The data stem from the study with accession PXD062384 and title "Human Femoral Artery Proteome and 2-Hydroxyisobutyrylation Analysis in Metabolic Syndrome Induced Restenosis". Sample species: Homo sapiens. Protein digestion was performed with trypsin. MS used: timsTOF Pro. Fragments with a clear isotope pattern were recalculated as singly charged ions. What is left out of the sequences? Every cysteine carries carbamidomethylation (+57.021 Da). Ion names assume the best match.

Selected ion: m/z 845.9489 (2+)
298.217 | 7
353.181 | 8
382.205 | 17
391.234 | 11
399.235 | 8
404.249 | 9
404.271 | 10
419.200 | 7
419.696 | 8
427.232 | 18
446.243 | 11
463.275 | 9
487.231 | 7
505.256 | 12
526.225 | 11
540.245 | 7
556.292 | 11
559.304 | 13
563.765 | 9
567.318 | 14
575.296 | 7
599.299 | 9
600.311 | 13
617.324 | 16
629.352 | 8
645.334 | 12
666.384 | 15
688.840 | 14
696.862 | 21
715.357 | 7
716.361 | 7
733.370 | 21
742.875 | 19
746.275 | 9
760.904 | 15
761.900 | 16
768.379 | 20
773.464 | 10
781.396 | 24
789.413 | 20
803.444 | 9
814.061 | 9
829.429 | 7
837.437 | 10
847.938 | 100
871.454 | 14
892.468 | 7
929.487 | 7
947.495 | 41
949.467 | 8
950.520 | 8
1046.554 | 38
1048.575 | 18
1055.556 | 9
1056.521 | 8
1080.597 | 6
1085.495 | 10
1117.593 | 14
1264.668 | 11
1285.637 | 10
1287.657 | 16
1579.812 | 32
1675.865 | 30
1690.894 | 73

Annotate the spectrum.
  399.235 a4
  404.249 y4
  427.232 b4
  446.243 QFAV internal
  487.231 SHVY internal
  556.292 b5-H2O
  559.304 y11^2
  567.318 y5
  645.334 b6
  666.384 y6
  696.862 y13^2
  760.904 y14^2
  789.413 y15^2
  803.444 y7
  837.437 precursor-NH3^2
  929.487 y9-H2O
  947.495 y9
  1046.554 y10
  1117.593 y11
  1264.668 y12
  1287.657 b12
  1690.894 precursor

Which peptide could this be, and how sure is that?
IGQQFAVGSHVYSVAK (prob. 0.99)

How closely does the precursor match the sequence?
The expected m/z is 845.9492, making the error -0.4 ppm.

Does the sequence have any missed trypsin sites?
Missed sites: 0.

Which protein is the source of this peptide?
Phosphoglucomutase-like protein 5 (PGM5, Q15124), residues 460 to 475.

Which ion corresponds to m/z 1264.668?
mz=1264.668; ion=y12; description=the last 12 residues (FAVGSHVYSVAK), charge 1+